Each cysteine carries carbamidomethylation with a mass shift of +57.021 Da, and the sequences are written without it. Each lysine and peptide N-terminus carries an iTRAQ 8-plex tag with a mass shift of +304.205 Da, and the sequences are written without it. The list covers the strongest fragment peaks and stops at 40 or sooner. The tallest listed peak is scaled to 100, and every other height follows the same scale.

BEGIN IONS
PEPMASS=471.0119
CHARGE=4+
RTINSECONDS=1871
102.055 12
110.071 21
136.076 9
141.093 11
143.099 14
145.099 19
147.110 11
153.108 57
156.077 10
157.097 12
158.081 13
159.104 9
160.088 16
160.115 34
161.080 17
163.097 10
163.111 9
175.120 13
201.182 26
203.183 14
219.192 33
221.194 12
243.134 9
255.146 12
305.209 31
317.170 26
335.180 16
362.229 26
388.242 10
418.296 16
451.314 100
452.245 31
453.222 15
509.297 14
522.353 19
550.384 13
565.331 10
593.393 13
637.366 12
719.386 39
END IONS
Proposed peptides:
1. M(+15.99)LEIEEEHVK: 0.90
Mods: oxidation on M1 | Calculated monoisotopic mass: 1880.0175 Da | Precursor error: +0.5 ppm | Matched intensity: 24% | Bonds covered: 4 of 9 | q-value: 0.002 | Source protein: T-complex protein 1 subunit gamma (C7M84_004987, A0A3R7MH58) | Protein positions: 269-278 | Organism: Penaeus vannamei | Measured neutral mass: 1880.018 Da
What each peak is: 451.31 [y1], 550.38 [y2], 452.25 [b1], 565.33 [b2], 102.06 [imm. E], 110.07 [imm. H]

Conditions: The material is from Penaeus vannamei. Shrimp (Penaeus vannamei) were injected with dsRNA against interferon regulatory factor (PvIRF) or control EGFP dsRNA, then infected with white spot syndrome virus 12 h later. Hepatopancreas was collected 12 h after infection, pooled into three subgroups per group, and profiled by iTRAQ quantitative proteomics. Recorded for this sample: material: hepatopancreas; treatment: white spot syndrome virus infection; time: 12 h post infection. The peptides result from digestion with trypsin. What were the spectra measured on? Q Exactive HF.